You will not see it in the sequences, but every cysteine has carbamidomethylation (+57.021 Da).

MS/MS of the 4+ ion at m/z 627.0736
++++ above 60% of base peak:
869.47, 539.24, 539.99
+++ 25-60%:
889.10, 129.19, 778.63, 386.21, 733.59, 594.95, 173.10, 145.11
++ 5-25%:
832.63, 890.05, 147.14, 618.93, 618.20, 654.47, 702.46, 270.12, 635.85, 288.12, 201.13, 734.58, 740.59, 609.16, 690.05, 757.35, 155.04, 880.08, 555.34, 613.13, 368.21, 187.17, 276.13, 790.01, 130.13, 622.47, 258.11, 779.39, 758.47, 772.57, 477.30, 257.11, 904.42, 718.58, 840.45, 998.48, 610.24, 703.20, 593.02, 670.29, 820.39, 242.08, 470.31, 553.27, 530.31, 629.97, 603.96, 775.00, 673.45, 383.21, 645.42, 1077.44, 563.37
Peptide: ATDLSLKPTLSATEPCSTKVEEK, probability 99%
Mods: only the fixed ones | Calculated monoisotopic mass: 2504.2680 Da | Mass error: -1.1 ppm | Share of listed intensity explained: 43% | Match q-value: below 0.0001 | Source protein: Remodeling and spacing factor 1 (Rsf1, E9PWW9) | Protein positions: 551-573 | Species: Mus musculus | Measured neutral mass: 2504.265 Da | Order not shown by the fragments: A1-T2, L4-L6, L10-S11, P15-C16, S17-E21
Annotated peaks:
129.19	y1-H2O
145.11	a2
147.14	y1
155.04	b2-H2O
173.10	b2
258.11	y2-H2O
270.12	b3-H2O
276.13	y2
288.12	b3
383.21	b4-H2O
470.31	b5-H2O
539.24	y9++
603.96	y10++
635.85	y17+++
654.47	y11++
690.05	y12++
733.59	y13++ or y6
778.63	y21+++
790.01	y14++
820.39	y7
840.45	y15++
889.10	y16++
1077.44	y9

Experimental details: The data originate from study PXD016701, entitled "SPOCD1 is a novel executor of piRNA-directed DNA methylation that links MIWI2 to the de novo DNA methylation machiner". This one is from Mus musculus. Sample conditions: material: foetal testis; time: embryonic day 16.5; genotype: Spocd1 HA-tagged (Spocd1HA/+); treatment: benzonase; extract: anti-HA immunoprecipitation. The proteins had been digested by trypsin. Setup: Orbitrap Fusion Lumos, HCD. Fragment tolerance: 0.5 m/z.